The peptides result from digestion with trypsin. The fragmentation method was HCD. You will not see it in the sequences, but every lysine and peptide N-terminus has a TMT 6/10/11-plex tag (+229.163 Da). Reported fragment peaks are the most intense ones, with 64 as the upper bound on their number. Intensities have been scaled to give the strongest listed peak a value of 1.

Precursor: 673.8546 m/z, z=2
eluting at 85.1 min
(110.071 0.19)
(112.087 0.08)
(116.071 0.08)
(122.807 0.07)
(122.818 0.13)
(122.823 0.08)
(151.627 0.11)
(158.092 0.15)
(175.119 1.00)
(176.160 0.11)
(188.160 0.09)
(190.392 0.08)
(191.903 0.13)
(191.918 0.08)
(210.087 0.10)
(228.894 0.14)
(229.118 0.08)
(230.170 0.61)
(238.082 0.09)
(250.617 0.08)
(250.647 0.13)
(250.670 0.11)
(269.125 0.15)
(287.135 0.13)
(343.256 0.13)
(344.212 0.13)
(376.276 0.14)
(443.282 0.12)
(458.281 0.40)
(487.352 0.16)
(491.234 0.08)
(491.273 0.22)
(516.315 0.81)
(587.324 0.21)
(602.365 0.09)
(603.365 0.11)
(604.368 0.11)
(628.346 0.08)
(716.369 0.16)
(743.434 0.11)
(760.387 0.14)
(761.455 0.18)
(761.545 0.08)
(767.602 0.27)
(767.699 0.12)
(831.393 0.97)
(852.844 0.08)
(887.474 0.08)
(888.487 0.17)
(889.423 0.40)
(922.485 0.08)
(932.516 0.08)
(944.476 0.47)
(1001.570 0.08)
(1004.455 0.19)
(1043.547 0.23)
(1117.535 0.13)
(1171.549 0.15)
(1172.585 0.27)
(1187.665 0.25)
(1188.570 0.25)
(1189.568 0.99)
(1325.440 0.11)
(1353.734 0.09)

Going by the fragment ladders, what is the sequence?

The precursor sits at m/z 673.8546 with charge 2+, so the neutral mass is 1345.695 Da.

From a start of water plus a proton (19.018), the y ions read from the C-terminal end:
y1 175.119: +156.101 = R
y? 516.315: +341.196 = a stretch of undetermined residues
y? 760.387: +244.072 = maybe D + E, or M(+15.99) + P; order not shown
y? 889.423: +129.036 = E
y? 1004.455: +115.032 = D
Subtracting the last y ion from MH+: 342.25 = L/I with the terminal +229.16

b series from the N-terminal end, starting value H+ (1.007):
b1 343.256: +342.249 = L/I with the terminal +229.16
b2 458.281: +115.025 = D
b3 587.324: +129.043 = E
b4 716.369: +129.045 = E
b5 831.393: +115.024 = D
b6 944.476: +113.083 = L/I
b7 1043.547: +99.071 = V
b8 1172.585: +129.038 = E
Final b -> MH+ less water: 156.11 = R

The spectrum is assigned to LDEEDLVER, calculated mass 1345.693 Da. Caveat: nothing in these steps tells L from I.

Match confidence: 0.99
Matched peaks:
112.09  imm R-NH3
158.09  y1-NH3
175.12  y1
229.12  internal DL
230.17  tag ion
287.14  y2-NH3
343.26  b1
458.28  b2
516.32  y4
587.32  b3
716.37  b4
760.39  y6
831.39  b5
889.42  y7
944.48  b6
1004.46  y8
1043.55  b7
1172.59  b8